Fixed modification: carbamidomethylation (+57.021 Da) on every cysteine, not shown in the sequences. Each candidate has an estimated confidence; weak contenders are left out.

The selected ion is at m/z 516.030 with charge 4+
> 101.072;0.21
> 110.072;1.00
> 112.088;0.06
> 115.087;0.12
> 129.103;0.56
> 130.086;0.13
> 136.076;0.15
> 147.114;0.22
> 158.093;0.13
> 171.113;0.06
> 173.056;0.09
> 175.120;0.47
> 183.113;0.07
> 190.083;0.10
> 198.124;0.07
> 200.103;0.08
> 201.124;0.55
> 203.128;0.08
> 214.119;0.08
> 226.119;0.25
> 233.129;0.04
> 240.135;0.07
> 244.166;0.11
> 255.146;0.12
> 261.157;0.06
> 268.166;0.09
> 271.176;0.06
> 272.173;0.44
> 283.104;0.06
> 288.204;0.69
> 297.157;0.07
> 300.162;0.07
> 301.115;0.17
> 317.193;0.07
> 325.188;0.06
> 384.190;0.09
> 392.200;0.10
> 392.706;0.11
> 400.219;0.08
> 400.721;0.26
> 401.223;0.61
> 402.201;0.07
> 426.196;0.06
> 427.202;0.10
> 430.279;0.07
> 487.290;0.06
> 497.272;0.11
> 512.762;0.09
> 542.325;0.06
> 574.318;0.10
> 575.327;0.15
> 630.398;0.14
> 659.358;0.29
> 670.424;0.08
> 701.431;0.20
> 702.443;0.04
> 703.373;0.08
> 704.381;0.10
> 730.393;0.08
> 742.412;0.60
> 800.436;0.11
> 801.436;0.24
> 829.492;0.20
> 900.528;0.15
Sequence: KGGVVTHSSGNHAQALSLAAR
ID confidence: highly likely
Modified residues: none | Elemental formula: C86H145N31O28 | Matched intensity: 31% | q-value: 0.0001 | Protein: Threonine dehydratase catabolic (NCU03607, Q1K7R8) | Position in protein: 104-124 | Taxon: Neurospora crassa | Neutral mass: 2060.091 Da
Fragment annotation:
Imm-Q 101.072
Imm-H 110.072
Imm-R-NH3 112.088
y1-NH3 158.093
y1 175.120
int GGV 214.119
b3-NH3 226.119
y3-NH3 300.162
y3 317.193
b4-NH3 325.188
int QALS 400.219
y4 430.279
b11++ 512.762
b6 542.325
y6 630.398
y7 701.431
y8 829.492
y9 900.528

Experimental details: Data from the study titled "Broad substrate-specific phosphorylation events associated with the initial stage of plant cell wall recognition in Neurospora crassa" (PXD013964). Sample species: Neurospora crassa. Recorded for this sample: strain: FGSC 2489; genotype: wild type; medium: Vogel's salts, pre-grown on 2% sucrose; treatment: cellobiose; dose: 0.5%; time: 2 minute. Proteins were proteolysed with trypsin. The instrument was Q Exactive.